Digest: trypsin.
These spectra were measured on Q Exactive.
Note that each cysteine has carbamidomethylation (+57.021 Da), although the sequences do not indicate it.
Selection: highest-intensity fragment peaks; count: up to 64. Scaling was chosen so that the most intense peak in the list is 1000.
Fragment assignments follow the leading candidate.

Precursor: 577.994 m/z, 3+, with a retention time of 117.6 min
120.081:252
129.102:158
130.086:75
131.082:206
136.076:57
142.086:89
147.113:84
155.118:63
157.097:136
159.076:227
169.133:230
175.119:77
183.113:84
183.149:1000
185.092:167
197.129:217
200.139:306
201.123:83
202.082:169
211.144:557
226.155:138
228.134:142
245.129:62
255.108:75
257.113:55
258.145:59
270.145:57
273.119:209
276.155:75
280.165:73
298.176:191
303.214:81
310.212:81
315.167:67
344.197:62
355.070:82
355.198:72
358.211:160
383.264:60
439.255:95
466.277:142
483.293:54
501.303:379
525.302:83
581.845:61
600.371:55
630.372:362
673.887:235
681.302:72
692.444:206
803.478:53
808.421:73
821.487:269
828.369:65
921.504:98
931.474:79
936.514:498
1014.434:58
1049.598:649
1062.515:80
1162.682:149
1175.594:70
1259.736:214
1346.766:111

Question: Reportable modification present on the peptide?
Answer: Modifications to report: none.

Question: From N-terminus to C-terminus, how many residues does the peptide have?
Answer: A total of 15 residues.

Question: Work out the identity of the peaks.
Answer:
| m/z | ion |
|---|---|
| 147.113 | y1 |
| 303.214 | y2 |
| 466.277 | y3 |
| 692.444 | y5 |
| 821.487 | y6 |
| 936.514 | y7 |
| 1049.598 | y8 |
| 525.302 | y8++ |
| 1162.682 | y9 |
| 581.845 | y9++ |
| 1259.736 | y10 |
| 630.372 | y10++ |
| 1346.766 | y11 |
| 673.887 | y11++ |
| 159.076 | b2 |
| 273.119 | b3 |
| 129.102 | y1-H2O |
| 130.086 | y1-NH3 |
| 803.478 | y6-H2O |
| 255.108 | b3-H2O |
| 131.082 | a2 |
| 157.097 | internal SP-CO |
| 183.113 | internal IS-H2O |
| 183.149 | internal PI-CO |
| 185.092 | internal SP |
| 200.139 | internal NI-CO |
| 201.123 | internal IS |
| 202.082 | internal SN |
| 211.144 | internal PI |
| 228.134 | internal NI |
| 280.165 | internal ISP-H2O |
| 298.176 | internal ISP |
| 315.167 | internal SNI |
| 439.255 | internal PILD |
| 136.076 | Y immonium |

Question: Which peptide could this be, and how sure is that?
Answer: ASNISPILDELLYRK (99%)

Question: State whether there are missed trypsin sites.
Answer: 1 missed, following R14.

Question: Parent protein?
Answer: PYD and CARD domain containing (pycard, A0A8P4KMA8), residues 131 to 145.